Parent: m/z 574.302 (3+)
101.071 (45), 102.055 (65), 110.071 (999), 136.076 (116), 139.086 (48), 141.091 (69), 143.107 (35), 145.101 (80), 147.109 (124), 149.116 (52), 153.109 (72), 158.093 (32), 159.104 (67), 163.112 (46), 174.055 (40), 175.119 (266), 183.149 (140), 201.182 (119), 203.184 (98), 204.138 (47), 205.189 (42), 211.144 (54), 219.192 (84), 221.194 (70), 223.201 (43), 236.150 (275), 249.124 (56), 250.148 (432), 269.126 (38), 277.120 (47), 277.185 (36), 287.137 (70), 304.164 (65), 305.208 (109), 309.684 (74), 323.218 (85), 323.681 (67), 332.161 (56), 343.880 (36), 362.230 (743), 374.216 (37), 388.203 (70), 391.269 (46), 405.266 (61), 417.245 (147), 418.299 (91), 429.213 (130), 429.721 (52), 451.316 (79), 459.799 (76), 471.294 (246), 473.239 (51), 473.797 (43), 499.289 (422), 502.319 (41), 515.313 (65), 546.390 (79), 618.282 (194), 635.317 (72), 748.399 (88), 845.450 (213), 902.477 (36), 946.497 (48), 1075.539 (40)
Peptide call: [+304.2054]-GHFETPIW[+31.9898]IER (strong, 90%)
Modifications: an iTRAQ 8-plex tag on the N-terminus and dioxidation on W8
Formula: C72[13C]7H117N20[15N]O22
Calculated monoisotopic mass: 1719.8887 Da
Intensity explained: 63%
Bond coverage: 10 of 10
Neutral mass: 1719.884 Da
Assignments:
110.071  Imm-H
362.230  b1
250.148  b2++
499.289  b2
175.119  y1
471.294  a2
845.450  y6
618.282  y4-NH3
417.245  y3
183.149  internal PI-CO
429.213  internal PIW[+31.9898]
748.399  y5
635.317  y4
287.137  y2-NH3
388.203  b4++
323.681  b3++
102.055  Imm-E
304.164  y2
332.161  internal IW[+31.9898]
211.144  internal PI
429.721  b5-H2O++
946.497  y7
1075.539  y8
158.093  y1-NH3

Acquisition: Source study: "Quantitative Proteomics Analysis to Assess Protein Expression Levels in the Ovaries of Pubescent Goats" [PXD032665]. Taxon: Capra hircus. Sample conditions: strain: Anhui white goat; material: ovary; itraq mix: prepubertal and pubertal ovaries. Digestion was done with trypsin. Instrument = Q Exactive HF.